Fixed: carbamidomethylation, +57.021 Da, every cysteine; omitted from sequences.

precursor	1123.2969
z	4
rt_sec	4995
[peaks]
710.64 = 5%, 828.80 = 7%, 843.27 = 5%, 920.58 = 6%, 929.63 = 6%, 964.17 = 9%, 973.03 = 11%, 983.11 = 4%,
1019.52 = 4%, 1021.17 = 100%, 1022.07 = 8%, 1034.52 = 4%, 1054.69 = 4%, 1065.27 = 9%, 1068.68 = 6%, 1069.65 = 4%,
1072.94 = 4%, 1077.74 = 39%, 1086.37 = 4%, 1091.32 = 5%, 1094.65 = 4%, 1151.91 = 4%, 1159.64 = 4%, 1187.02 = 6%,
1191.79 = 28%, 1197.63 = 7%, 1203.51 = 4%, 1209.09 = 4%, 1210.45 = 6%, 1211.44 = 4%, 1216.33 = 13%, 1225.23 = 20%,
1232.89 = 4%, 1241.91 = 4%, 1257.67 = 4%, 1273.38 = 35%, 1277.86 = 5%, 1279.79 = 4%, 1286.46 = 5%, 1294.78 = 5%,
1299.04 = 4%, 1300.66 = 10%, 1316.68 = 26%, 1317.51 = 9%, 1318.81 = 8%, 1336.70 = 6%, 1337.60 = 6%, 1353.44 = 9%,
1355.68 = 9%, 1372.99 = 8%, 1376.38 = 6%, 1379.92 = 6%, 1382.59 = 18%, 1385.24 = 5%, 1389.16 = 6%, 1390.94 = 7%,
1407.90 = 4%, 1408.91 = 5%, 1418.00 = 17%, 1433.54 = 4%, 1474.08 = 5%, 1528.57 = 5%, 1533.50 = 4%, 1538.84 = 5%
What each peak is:
y18(2+) 1021.17
y19(2+) 1077.74
y21(2+) 1191.79
y22(2+) 1273.38
y23(2+) 1316.68
y24(2+) 1382.59
y25(2+) 1418.00
y34(3+) 1300.66
b18(2+) 973.03
b22(2+) 1225.23
b36(3+) 1353.44
y12-H2O 1355.68
b10-H2O 1019.52
b22-H2O(2+) 1216.33
Best candidate: GFDPSSPVLHELTFQAMSYDLLPIENDVYKYETSGIGEAR selected as M+1
ID confidence: speculative, 30%
Other candidates: GFDPSSPVLHELTFQAMSYDLLPIEN[Deamidated]DVYKYETSGIGEAR - speculative, 5%
Precursor neutral mass: 4489.158 Da (M+1 peak)

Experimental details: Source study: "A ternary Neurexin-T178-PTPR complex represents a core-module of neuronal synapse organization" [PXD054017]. The study's record names Mus musculus and Rattus norvegicus. Conditions of this sample: material: brain membrane fraction; treatment: affinity purification with anti-NRX1-3; method: Orbitrap Elite, CID top10. Enzyme used for proteolysis: trypsin. Precursor fragmentation: CID. The fragment scans are low resolution (about ±0.5 m/z).